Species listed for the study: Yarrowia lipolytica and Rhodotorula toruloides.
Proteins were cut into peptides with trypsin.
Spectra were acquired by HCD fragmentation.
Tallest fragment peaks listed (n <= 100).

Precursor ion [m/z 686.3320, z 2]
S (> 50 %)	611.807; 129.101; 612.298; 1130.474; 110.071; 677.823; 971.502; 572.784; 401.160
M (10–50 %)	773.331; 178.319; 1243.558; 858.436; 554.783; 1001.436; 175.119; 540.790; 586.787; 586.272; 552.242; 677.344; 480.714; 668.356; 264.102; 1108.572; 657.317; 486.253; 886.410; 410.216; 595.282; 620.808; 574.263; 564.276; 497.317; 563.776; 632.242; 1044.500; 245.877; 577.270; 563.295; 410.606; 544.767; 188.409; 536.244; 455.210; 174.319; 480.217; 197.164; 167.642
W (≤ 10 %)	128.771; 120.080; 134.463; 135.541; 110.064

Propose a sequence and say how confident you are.
KLEDLSPSTHNM (prob. 0.99)

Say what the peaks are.
imm. H 110.071, y2 264.102, y3 401.160, b4 486.253, b10++ 554.783, b11++ 611.807, b6-H2O 668.356, parent-NH3++ 677.823, y7 773.331, y8 886.410, b9 971.502, y9 1001.436, b10 1108.572, y10 1130.474, y11 1243.558

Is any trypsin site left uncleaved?
1 missed, following K1.

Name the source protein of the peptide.
Eukaryotic translation initiation factor 5A (B0I71DRAFT_147994, A0A1D8NA15, Yarrowia lipolytica), residues 69 to 80; number of other genes with the same peptide: 4.

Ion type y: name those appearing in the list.
y2, y3, y7, y8, y9, y10 and y11.

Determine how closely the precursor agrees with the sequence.
The mass error is -0.4 ppm, as the calculated m/z is 686.3323.